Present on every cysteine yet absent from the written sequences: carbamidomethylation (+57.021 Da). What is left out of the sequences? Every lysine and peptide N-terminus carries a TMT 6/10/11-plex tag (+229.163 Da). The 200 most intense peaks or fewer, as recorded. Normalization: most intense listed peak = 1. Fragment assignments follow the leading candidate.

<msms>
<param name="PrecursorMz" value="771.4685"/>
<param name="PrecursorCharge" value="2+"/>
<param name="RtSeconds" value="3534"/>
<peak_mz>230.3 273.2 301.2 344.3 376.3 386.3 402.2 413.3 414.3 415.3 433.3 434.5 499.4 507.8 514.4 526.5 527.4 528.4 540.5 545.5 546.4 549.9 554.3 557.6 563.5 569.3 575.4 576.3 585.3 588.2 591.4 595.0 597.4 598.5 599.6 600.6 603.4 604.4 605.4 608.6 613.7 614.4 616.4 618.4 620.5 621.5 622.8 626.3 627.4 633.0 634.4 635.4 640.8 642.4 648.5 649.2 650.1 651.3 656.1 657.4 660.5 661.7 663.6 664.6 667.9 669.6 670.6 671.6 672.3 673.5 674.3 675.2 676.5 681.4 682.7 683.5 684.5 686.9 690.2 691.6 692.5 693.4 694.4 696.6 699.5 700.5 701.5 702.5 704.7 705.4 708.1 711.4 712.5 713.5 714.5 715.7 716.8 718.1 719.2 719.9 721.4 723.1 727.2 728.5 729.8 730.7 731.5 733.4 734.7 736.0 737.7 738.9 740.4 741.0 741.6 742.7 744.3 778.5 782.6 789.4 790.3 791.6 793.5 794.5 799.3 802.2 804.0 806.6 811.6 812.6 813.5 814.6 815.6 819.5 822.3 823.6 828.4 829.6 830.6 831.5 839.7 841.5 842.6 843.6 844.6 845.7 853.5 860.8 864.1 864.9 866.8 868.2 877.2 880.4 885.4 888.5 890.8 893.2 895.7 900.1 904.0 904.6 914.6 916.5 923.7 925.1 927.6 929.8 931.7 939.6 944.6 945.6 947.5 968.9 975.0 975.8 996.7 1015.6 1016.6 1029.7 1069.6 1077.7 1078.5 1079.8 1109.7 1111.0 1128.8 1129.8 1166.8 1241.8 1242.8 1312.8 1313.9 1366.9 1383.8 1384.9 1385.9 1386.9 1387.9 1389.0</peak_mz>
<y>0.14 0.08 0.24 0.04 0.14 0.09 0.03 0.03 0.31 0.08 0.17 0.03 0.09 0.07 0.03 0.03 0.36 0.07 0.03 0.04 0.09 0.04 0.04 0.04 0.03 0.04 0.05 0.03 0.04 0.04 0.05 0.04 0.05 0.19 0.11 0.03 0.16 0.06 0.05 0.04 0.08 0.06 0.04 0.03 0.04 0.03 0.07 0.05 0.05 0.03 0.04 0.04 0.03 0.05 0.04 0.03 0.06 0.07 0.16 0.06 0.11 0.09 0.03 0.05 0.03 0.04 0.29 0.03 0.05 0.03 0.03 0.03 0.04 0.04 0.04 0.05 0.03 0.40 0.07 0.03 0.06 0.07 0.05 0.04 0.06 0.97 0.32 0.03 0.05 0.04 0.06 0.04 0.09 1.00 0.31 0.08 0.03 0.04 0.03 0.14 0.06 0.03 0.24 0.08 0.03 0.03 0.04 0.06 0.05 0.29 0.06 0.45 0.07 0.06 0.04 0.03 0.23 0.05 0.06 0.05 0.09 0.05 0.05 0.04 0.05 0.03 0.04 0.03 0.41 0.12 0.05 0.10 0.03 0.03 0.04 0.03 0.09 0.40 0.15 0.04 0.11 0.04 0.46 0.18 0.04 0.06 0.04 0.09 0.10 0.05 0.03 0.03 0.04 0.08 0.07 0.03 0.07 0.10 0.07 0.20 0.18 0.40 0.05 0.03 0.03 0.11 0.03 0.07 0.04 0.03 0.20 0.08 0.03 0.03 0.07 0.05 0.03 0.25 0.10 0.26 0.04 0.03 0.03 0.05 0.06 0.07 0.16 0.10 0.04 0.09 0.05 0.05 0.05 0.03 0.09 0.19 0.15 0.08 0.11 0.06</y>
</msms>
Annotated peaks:
ion	m/z
y(1)	376.3
y(2)	433.3
y(3)	546.4
y(4)	603.4
y(5)	700.5
y(6)	829.6
y(7)	944.6
y(8)	1015.6
y(9)	1128.8
y(10)	1241.8
b(1)	301.2
b(2)	414.3
b(3)	527.4
b(4)	598.5
b(5)	713.5
b(6)	842.6
b(7)	939.6
b(8)	996.7
b(9)	1109.7
b(10)	1166.8
y(5)-17	683.5
y(7)-17	927.6
a(2)	386.3
a(3)	499.4
a(6)	814.6
y(4) isotope	604.4
y(5) isotope	701.5
b(5) isotope	714.5
y(6) isotope	830.6
b(6) isotope	843.6
y(7) isotope	945.6
y(8) isotope	1016.6
y(9) isotope	1129.8
y(10) isotope	1242.8
Rank 1: ALLADEPGLGK
Probability correct: 0.99
Modified residues: only the fixed ones; Formula: C64[13C]8H122N14[15N]2O20; Theoretical neutral mass: 1540.9230 Da; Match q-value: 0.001; Observed mass: 1540.922 Da; Order not fixed by the main ion series: none

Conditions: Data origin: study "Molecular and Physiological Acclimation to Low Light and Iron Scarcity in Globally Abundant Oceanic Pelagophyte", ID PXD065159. The biological source of the sample is Pelagomonas calceolata. Sample conditions: strain: CCMP1756; material: cells; medium: Aquil synthetic seawater; mixed conditions: iron replete, deplete and resupply at high and low light, day and night, plus pooled reference; fraction: 10. Digested with trypsin. The fragmentation method was CID, and the measurements were made on LTQ Orbitrap Velos. The fragment scans are low resolution (about ±0.5 m/z).